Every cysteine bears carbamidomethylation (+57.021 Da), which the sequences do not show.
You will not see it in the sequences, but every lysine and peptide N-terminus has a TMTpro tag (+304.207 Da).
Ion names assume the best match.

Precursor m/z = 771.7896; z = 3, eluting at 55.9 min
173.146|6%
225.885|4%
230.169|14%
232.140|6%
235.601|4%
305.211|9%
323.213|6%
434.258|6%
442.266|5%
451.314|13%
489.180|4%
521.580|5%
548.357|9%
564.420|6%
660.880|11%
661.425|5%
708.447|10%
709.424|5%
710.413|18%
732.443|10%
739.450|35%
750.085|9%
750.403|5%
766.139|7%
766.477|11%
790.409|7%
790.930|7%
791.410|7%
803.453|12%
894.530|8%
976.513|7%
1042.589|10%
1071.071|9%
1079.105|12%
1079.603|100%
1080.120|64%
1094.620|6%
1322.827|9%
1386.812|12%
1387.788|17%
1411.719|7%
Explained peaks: 305.211 whole tag, 434.258 b1, 451.314 y1, 660.880 b7²⁺, 708.447 y4, 710.413 b8²⁺, 803.453 b9²⁺, 894.530 y5
Putative peptide: ESNGPVKVWGSIK, 90%
PTMs: only the fixed ones
Chemical formula: C87[13C]21H176N20[15N]6O28
Calculated mass: 2312.3674 Da
From protein: Superoxide dismutase [Cu-Zn] (SOD1, P00441)
Organism: Homo sapiens
Neutral mass: 2312.347 Da
Stretches of unproven order: S2-K7, G10-I12

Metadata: The study's record names Homo sapiens and Bos taurus. Protein digestion was performed with trypsin. The spectra come from Orbitrap Ascend, and fragmentation was by HCD.